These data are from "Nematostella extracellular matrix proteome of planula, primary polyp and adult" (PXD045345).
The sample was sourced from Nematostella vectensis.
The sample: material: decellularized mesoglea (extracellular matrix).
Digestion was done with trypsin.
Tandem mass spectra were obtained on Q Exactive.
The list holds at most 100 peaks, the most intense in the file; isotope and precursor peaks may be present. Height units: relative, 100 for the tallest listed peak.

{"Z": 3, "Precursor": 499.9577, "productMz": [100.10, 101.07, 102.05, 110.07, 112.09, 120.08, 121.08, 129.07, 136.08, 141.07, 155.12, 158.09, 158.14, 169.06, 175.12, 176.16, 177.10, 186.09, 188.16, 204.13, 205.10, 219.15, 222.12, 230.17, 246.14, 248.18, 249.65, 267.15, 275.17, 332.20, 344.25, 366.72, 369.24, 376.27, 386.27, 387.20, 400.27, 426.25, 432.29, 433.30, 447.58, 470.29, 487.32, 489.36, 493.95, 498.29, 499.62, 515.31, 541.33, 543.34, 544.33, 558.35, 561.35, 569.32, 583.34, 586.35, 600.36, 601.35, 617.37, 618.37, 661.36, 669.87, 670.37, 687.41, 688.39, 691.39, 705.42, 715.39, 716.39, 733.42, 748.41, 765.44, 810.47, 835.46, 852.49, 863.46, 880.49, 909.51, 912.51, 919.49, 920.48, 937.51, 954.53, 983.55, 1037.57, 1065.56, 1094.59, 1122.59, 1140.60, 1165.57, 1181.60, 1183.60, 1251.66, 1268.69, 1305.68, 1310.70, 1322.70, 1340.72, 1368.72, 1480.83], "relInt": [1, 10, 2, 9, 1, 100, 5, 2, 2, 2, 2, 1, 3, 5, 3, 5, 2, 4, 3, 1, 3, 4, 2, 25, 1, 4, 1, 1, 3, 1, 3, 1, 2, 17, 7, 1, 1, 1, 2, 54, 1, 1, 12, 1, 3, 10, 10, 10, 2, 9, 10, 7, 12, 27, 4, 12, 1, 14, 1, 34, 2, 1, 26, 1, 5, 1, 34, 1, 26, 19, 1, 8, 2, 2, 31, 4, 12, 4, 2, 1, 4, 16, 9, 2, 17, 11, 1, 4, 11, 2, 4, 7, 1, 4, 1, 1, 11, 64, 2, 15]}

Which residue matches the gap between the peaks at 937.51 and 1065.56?
Here the gap is 128.05, a match for glutamine (Q) with its residue mass of 128.06.

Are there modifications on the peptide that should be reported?
Yes. The peptide carries the following: a TMT 6/10/11-plex tag on the N-terminus and a TMT 6/10/11-plex tag on K9.

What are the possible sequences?
[TMT6plex]-REAFFGQGK[TMT6plex] [high, 99%]

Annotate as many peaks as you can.
120.08 (imm. F); 433.30 (y2); 618.37 (y4); 705.42 (a4); 852.49 (a5); 569.32 (b3-NH3); 716.39 (b4-NH3); 230.17 (intact tag); 733.42 (b4); 376.27 (y1); 1037.57 (a7); 937.51 (b6); 601.35 (y4-NH3); 487.32 (a2); 561.35 (y3); 880.49 (b5); 586.35 (b3); 1065.56 (b7); 101.07 (imm. Q); 544.33 (y3-NH3); 498.29 (b2-NH3); 515.31 (b2); 543.34 (y3-H2O); 765.44 (y5); 558.35 (a3); 386.27 (b1); 121.08 (imm. F M+1); 186.09 (int GQ); 920.48 (b6-NH3); 863.46 (b5-NH3); 1122.59 (b8); 909.51 (a6); 493.95 (precursor-H2O^3); 205.10 (int FG); 102.05 (imm. E); 177.10 (int FG-CO); 912.51 (y6); 983.55 (y7); 748.41 (y5-NH3); 919.49 (b6-H2O); 158.09 (int GQ-CO); 112.09 (imm. R-NH3); 600.36 (y4-H2O); 1094.59 (a8); 249.65 (b2-NH3^2)

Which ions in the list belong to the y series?
y1, y2, y3, y4, y5, y6 and y7.

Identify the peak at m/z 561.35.
The identity of the m/z 561.35 peak is y3: the last 3 residues (QGK), charge 1+.

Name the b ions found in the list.
b1, b2, b3, b4, b5, b6, b7 and b8.